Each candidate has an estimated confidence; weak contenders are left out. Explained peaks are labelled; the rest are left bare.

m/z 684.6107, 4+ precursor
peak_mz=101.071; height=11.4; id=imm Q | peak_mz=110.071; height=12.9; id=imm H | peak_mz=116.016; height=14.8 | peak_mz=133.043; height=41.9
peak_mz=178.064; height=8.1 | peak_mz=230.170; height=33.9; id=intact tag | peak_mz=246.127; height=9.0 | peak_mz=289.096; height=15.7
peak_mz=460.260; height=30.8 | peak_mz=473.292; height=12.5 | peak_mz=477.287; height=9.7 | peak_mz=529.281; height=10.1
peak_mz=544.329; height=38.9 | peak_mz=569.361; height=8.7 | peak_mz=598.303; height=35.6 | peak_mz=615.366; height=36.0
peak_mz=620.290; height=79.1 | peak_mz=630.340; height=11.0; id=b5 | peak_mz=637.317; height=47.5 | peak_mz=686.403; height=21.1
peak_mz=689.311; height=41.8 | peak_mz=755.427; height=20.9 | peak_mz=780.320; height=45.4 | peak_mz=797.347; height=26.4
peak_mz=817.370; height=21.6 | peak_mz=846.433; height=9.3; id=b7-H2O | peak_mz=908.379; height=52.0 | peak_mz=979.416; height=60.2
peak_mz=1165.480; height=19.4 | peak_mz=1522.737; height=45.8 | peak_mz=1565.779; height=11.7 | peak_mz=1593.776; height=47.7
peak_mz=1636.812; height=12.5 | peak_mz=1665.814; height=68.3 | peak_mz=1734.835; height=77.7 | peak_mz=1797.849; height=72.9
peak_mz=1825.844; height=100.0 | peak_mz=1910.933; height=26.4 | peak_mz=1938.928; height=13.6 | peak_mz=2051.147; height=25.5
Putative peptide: (+229.16)-GAGTNHPPSNLLYQEQHVFQLR (prob. 60%)

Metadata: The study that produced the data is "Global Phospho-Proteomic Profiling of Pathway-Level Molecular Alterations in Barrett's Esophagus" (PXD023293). The sample is from Homo sapiens. Sample conditions: material: esophageal biopsy; multiplexed: Barrett's esophagus, paired adjacent normal and non-Barrett's control biopsies. Enzyme: trypsin. The data come from Q Exactive HF-X. Note that fragments of known charge are reported as if singly charged.